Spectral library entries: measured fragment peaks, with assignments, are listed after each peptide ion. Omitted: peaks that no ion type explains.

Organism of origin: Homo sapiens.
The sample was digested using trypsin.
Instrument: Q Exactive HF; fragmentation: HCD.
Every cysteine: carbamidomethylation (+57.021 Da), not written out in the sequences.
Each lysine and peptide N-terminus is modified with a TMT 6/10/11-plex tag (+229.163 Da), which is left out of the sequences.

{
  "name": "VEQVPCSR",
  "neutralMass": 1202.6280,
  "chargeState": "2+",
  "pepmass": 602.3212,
  "MZ": [875.40, 746.36, 685.41, 657.41, 618.30, 586.34, 558.35, 519.23, 502.21, 458.28, 329.24, 301.24, 262.15, 258.11, 258.09, 230.17, 230.10, 175.12, 158.09, 112.09],
  "h": [17, 14, 28, 13, 7, 69, 13, 27, 34, 29, 19, 19, 7, 8, 27, 100, 11, 35, 11, 6],
  "assignment": ["y7", "y6", "b4", "a4", "y5", "b3", "a3", "y4", "y4-NH3", "b2", "b1", "a1", "y2", "EQ internal", "PC internal", "cleaved tag", "PC-CO internal", "y1", "y1-NH3", "imm. R-NH3"]
}
Confidence: confident, 99%

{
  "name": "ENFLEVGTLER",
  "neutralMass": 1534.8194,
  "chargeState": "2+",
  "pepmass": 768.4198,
  "MZ": [1177.62, 1018.54, 961.52, 862.45, 834.46, 733.41, 674.38, 620.32, 592.33, 473.26, 359.21, 331.22, 287.14, 230.17, 215.14, 175.12, 158.09, 120.08],
  "h": [22, 14, 17, 78, 15, 36, 32, 52, 28, 35, 39, 28, 17, 100, 14, 86, 18, 17],
  "assignment": ["y10", "b7", "b6", "b5", "a5", "b4", "y6", "b3", "a3", "b2", "b1", "a1", "y2-NH3", "cleaved tag", "TL internal", "y1", "y1-NH3", "imm. F"]
}
Confidence: confident, 99%